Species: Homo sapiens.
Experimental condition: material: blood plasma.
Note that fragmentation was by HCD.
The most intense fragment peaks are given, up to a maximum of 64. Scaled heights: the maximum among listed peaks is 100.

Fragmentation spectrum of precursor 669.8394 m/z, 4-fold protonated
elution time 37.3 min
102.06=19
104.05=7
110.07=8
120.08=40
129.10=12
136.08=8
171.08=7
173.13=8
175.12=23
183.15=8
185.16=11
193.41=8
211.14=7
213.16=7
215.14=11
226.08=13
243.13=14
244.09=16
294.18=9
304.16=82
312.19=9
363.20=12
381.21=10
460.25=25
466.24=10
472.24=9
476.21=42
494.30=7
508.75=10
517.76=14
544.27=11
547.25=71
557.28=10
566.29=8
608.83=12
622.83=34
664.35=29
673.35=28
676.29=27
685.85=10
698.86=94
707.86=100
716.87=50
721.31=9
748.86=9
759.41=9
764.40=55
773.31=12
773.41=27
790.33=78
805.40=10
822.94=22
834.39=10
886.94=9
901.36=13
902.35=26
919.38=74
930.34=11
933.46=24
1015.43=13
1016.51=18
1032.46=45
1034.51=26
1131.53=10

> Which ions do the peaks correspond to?
m/z 102.06: immonium E
m/z 104.05: immonium M
m/z 110.07: immonium H
m/z 175.12: y1
m/z 183.15: internal PL-CO
m/z 185.16: internal IV-CO
m/z 211.14: internal PL
m/z 213.16: internal IV
m/z 215.14: internal LT
m/z 226.08: internal EN-H2O
m/z 243.13: internal IE
m/z 244.09: internal EN
m/z 294.18: internal TPL-H2O
m/z 304.16: y2
m/z 312.19: internal TPL
m/z 476.21: y4
m/z 508.75: b9-H2O++
m/z 517.76: b9++
m/z 547.25: y5
m/z 557.28: b10-H2O++
m/z 566.29: b10++
m/z 622.83: b11++
m/z 664.35: b12-H2O++
m/z 673.35: b12++
m/z 676.29: y6
m/z 707.86: b13-H2O++
m/z 716.87: b13++
m/z 721.31: b6
m/z 764.40: b14-H2O++
m/z 773.31: y7-NH3
m/z 773.41: b14++
m/z 790.33: y7
m/z 822.94: b15++
m/z 834.39: b7
m/z 901.36: y8-H2O
m/z 902.35: y8-NH3
m/z 919.38: y8
m/z 933.46: b8
m/z 1015.43: y9-NH3
m/z 1016.51: b9-H2O
m/z 1032.46: y9
m/z 1034.51: b9
m/z 1131.53: y10

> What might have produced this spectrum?
1. MSLDHHIVTPLTSLVIENEAGDER (confident)

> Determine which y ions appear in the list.
y1, y2, y4, y5, y6, y7, y8, y9 and y10.

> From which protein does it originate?
Inter-alpha-trypsin inhibitor heavy chain H2 (ITIH2, P19823), residues 615 to 638.

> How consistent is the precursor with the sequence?
The error is +2.2 ppm relative to the theoretical m/z of 669.8379.